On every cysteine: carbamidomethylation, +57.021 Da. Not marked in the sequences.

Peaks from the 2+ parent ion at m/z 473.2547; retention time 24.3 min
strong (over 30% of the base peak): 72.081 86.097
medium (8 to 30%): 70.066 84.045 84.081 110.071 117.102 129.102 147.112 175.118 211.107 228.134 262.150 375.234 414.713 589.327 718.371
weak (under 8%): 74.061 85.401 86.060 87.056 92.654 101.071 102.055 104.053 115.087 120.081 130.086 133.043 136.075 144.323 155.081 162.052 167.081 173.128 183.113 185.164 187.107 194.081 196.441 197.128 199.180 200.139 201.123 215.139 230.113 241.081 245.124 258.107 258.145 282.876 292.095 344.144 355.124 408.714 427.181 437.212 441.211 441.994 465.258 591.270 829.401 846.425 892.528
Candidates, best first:
1. VQEDVISR, very high
PTMs: none
Elemental formula: C39H68N12O15
Calculated monoisotopic mass: 944.4927 Da
Precursor error: +2.3 ppm
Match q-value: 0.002
Protein match: Myosin tail domain-containing protein (LOC115593208, A0A671VLB5)
Protein positions: 941-948
Species: Sparus aurata
Neutral mass: 944.495 Da
Labelled peaks: 72.081 Imm-V, 84.045 Imm-E-H2O, 86.097 Imm-L/I, 101.071 Imm-Q, 102.055 Imm-E, 173.128 int(IS-CO), 175.118 y1+, 183.113 int(IS-H2O), 200.139 a2+, 201.123 int(IS), 211.107 b2-NH3+, 228.134 b2+, 230.113 int(QE-CO), 245.124 y2-NH3+, 258.107 int(QE), 262.150 y2+, 344.144 int(EDV), 375.234 y3+, 414.713 y7-H2O++, 589.327 y5+, 718.371 y6+, 829.401 y7-NH3+, 846.425 y7+

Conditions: Sample source (organism): Sparus aurata. Proteolysis was carried out with trypsin. The data come from Q Exactive.